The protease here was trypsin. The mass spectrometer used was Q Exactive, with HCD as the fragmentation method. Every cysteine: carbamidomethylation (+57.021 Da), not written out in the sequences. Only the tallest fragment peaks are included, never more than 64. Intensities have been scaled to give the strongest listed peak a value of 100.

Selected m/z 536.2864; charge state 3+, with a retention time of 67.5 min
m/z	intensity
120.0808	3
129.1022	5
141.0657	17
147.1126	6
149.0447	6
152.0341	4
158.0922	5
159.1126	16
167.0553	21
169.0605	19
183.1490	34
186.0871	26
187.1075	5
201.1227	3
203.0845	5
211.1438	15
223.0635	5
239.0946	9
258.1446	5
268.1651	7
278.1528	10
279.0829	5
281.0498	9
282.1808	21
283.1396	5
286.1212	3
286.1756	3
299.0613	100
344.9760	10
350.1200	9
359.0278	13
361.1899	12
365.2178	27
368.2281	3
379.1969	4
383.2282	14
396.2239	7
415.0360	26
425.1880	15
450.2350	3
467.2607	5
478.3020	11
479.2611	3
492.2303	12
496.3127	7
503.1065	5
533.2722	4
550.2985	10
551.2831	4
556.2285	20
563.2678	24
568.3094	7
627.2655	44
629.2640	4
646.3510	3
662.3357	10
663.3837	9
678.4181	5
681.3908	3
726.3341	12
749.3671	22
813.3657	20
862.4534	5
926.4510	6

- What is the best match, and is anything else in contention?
  ANPIATILSVAMM(+15.99)MK (90%)

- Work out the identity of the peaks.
  147.11 is y1, 278.15 is y2, 425.19 is y3, 556.23 is y4, 627.27 is y5, 726.33 is y6, 813.37 is y7, 926.45 is y8, 186.09 is b2, 283.14 is b3, 396.22 is b4, 467.26 is b5, 568.31 is b6, 681.39 is b7, 129.10 is y1-H2O, 361.19 is y3-CH4SO, 492.23 is y4-CH4SO, 563.27 is y5-CH4SO, 662.34 is y6-CH4SO, 749.37 is y7-CH4SO, 862.45 is y8-CH4SO, 169.06 is b2-NH3, 379.20 is b4-NH3, 450.24 is b5-NH3, 550.30 is b6-H2O, 551.28 is b6-NH3, 663.38 is b7-H2O, 158.09 is a2, 368.23 is a4, 258.14 is internal SVA, 268.17 is internal IAT-H2O, 282.18 is internal PIA, 286.18 is internal IAT, 350.12 is internal AMM(+15.99), 383.23 is internal PIAT, 496.31 is internal PIATI

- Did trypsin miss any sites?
  No, none.

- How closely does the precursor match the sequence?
  The deviation from the calculated m/z of 536.2837 is +5.1 ppm.

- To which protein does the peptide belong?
  3-isopropylmalate dehydrogenase (leuB, A3DHI2, Acetivibrio thermocellus), residues 294 to 308.